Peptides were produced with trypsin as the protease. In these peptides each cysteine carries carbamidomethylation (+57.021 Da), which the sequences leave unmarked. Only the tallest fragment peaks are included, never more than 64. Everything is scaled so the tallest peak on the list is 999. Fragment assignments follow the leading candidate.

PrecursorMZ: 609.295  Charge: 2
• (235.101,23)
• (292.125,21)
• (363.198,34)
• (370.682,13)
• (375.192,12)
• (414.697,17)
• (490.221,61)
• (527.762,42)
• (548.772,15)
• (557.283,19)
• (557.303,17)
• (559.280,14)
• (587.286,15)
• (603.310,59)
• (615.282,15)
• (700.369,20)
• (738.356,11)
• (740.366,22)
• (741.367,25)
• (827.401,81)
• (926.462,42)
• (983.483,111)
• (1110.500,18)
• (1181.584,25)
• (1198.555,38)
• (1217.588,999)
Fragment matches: [(235.101, "b(2)"), (292.125, "b(3)"), (370.682, "y(6)(2+)"), (375.192, "y(3)"), (490.221, "y(4)"), (527.762, "y(10)(2+)"), (587.286, "a(6)"), (603.310, "y(5)"), (615.282, "b(6)"), (740.366, "y(6)"), (827.401, "y(7)"), (926.462, "y(8)"), (983.483, "y(9)")]
Proposed peptides:
#1 YAGVSHIDAER | 99%
Chemical formula: C52H80N16O18; Calculated mass: 1216.5836 Da; Explained intensity: 29%; Backbone bonds with an ion: 8 of 10; Neutral mass: 1216.575 Da; Order not fixed by the main ion series: A9-R11